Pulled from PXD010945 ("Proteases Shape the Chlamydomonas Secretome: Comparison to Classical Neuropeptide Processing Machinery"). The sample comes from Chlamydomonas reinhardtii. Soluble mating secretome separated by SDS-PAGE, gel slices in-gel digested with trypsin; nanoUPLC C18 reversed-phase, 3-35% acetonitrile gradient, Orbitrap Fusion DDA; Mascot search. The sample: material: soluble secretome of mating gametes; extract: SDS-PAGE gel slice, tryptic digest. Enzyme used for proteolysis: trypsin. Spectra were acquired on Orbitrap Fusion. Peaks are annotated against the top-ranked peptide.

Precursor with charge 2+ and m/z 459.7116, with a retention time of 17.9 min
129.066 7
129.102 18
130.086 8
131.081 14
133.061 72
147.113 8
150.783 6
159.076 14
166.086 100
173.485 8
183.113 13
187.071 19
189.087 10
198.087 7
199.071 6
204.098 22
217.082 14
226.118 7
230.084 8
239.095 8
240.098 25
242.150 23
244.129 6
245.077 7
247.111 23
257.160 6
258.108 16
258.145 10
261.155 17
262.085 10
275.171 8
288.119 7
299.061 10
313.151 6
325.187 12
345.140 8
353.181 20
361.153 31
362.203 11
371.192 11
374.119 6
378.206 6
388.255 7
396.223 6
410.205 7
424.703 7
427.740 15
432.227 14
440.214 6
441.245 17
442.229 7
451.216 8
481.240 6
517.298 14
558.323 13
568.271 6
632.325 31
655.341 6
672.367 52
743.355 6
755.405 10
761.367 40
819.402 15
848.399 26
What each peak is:
133.061 → y1
240.098 → b2-H2O
204.098 → y2
353.181 → b3-H2O
187.071 → y2-NH3
258.108 → b2
371.192 → b3
345.140 → QSE internal
288.119 → SEA internal
481.240 → b4-H2O
568.271 → b5-H2O
Proposed sequence: EQIQSEAN
Match probability: 0.95
Calculated mass: 917.4090 Da | Error: -0.4 ppm | Explained intensity: 22% | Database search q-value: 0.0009 | Precursor neutral mass: 917.409 Da